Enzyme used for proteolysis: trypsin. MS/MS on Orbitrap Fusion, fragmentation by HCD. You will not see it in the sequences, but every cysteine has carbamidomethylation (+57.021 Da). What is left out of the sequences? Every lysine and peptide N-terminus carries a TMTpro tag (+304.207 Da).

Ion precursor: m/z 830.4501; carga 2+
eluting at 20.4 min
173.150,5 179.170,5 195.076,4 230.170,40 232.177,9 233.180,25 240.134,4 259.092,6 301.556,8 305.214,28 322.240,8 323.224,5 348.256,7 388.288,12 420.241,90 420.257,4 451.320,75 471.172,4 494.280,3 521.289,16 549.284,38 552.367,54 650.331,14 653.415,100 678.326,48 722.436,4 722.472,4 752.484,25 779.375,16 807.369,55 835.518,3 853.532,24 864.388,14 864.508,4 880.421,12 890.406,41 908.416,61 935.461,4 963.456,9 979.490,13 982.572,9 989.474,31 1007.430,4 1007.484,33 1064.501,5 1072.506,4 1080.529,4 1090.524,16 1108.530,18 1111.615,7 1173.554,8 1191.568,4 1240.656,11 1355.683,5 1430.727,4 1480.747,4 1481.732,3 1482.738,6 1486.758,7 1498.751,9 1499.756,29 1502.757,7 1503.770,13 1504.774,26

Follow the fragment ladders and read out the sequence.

The precursor m/z of 830.4501 at charge 2+ translates to a neutral mass of 1658.886 Da.

y ions in order from the C-terminus, measured from water plus a proton (19.018):
y1 451.320: +432.302 = K(+304.21)
y2 552.367: +101.047 = T
y3 653.415: +101.048 = T
y4 752.484: +99.069 = V
y5 853.532: +101.048 = T
y6 982.572: +129.040 = E
y7 1111.615: +129.043 = E
y8 1240.656: +129.041 = E
Step from the final y ion to the whole peptide (MH+): 419.24 = D with the terminal +304.21

b ions in order from the N-terminus, measured from a proton (1.007):
b1 420.241: +419.234 = D with the terminal +304.21
b2 549.284: +129.043 = E
b3 678.326: +129.042 = E
b4 807.369: +129.043 = E
b5 908.416: +101.047 = T
b6 1007.484: +99.068 = V
b7 1108.530: +101.046 = T
Gap from the last b ion to MH+ - H2O: 533.35 = a gap (could be K(+304.21) + T, in either order)

With a calculated mass of 1658.886 Da, DEEETVTTK is the matched peptide.

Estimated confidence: very high, 99%
Peak labels:
653.415	y3
420.241	b1
451.320	y1
908.416	b5
807.369	b4
552.367	y2
678.326	b3
890.406	b5-18
549.284	b2
1007.484	b6
989.474	b6-18
305.214	intact tag
752.484	y4
853.532	y5
1108.530	b7
779.375	a4
521.289	a2
1090.524	b7-18
650.331	a3
979.490	a6
880.421	a5
1240.656	y8
982.572	y6
1111.615	y7
259.092	internal-EE
1191.568	b8-18
835.518	y5-18